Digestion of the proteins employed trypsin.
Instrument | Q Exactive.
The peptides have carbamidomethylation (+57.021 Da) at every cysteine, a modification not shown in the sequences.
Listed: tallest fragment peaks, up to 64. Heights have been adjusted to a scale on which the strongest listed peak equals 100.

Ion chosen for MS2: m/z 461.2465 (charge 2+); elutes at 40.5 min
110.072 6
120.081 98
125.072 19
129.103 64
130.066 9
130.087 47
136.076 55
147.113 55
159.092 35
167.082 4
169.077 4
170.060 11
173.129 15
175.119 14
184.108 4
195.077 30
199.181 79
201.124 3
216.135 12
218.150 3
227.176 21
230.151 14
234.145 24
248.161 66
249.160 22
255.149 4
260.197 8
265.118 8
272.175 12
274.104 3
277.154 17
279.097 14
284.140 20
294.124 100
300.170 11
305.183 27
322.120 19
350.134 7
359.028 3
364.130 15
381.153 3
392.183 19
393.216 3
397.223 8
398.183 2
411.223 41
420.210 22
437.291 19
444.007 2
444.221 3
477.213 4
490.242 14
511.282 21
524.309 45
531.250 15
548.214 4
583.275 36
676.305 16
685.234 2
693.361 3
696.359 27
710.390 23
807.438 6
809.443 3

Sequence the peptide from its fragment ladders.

Precursor (2+) at m/z 461.2465: neutral mass 920.478 Da.

Reading from the C-terminal end, the y series starts at water plus a proton (19.018):
y1 147.113: +128.095 = K
y2 248.161: +101.048 = T
y3 411.223: +163.062 = Y
y4 524.309: +113.086 = L/I
y5 710.390: +186.081 = W
y6 807.438: +97.048 = P
Delta mass, final y ion to intact peptide (MH+): 114.05 = N

Peptide: NPWLYTK | calculated mass: 920.476 Da. The steps do not tell L from I, so the letters chosen there are not shown by the ladders.

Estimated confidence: very strong, 99%
Peak annotations:
ion	m/z
y1-18	129.103
y1-17	130.087
imm(Y)	136.076
y1	147.113
imm(W)	159.092
a2	184.108
b2-17	195.077
y2-18	230.151
y2	248.161
b3-17	381.153
y3-18	393.216
internal PWL	397.223
b3	398.183
y3	411.223
y4	524.309
y5-17	693.361
y5	710.390
y6	807.438